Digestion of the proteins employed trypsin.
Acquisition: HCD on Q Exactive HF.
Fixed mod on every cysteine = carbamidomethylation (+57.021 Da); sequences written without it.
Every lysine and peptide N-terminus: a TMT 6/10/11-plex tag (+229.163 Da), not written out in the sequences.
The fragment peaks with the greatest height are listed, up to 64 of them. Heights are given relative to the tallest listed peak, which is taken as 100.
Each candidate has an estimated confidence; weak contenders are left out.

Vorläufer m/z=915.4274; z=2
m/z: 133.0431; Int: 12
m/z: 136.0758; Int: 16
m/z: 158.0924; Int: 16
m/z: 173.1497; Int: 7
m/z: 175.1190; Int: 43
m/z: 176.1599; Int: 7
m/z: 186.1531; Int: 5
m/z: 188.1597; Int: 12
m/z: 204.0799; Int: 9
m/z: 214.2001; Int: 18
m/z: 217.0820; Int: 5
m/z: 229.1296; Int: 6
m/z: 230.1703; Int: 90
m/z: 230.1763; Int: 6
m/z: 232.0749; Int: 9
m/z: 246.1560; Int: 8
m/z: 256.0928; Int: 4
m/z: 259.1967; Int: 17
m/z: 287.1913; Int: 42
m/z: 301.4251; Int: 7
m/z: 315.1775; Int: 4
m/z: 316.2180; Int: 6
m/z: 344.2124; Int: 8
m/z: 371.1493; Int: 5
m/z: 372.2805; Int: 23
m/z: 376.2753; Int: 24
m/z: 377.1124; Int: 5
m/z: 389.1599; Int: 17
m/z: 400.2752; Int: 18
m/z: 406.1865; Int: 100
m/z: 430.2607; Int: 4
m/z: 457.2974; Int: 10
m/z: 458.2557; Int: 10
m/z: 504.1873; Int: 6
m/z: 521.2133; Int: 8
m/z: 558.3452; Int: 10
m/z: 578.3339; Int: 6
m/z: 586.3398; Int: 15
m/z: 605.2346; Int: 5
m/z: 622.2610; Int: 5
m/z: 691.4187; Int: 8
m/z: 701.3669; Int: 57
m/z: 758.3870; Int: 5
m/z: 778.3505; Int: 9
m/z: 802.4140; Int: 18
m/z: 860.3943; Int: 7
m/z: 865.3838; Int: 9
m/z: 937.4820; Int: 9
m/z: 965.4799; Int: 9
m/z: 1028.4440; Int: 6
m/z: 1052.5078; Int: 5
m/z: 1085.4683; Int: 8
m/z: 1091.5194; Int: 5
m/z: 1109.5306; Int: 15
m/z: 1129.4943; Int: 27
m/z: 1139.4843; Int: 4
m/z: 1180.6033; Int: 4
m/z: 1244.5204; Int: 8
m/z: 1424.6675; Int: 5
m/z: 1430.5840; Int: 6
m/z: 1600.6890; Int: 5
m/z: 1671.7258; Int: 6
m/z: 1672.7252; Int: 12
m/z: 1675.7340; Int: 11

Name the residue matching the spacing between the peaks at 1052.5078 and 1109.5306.
A difference of 57.0228 is observed; it matches glycine (G), residue mass 57.0215.

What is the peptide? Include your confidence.
GLGEDTYSGVTDCAR
Confidence in the match: probable

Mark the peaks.
133.0431 [imm(C(cam))], 136.0758 [imm(Y)], 158.0924 [y1-NH3], 175.1190 [y1], 204.0799 [CA-CO internal], 217.0820 [DT internal], 229.1296 [y2-NH3], 230.1703 [whole tag], 232.0749 [CA internal], 246.1560 [y2], 259.1967 [a1], 287.1913 [b1], 372.2805 [a2], 377.1124 [TDC internal], 389.1599 [y3-NH3], 400.2752 [b2], 406.1865 [y3], 457.2974 [b3], 504.1873 [y4-NH3], 521.2133 [y4], 558.3452 [a4], 586.3398 [b4], 605.2346 [y5-NH3], 622.2610 [y5], 701.3669 [b5], 778.3505 [y7], 802.4140 [b6], 865.3838 [y8], 937.4820 [a7], 965.4799 [b7], 1028.4440 [y9], 1052.5078 [b8], 1091.5194 [b9-H2O], 1109.5306 [b9], 1129.4943 [y10], 1244.5204 [y11], 1424.6675 [b12], 1430.5840 [y13]

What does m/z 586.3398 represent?
The identity of the m/z 586.3398 peak is b4: the first 4 residues (GLGE), charge 1+.

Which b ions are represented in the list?
b1, b2, b3, b4, b5, b6, b7, b8, b9 and b12.

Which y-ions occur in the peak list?
y1, y2, y3, y4, y5, y7, y8, y9, y10, y11 and y13.

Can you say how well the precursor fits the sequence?
That is an error of -3.4 ppm, since the calculated m/z is 915.4305.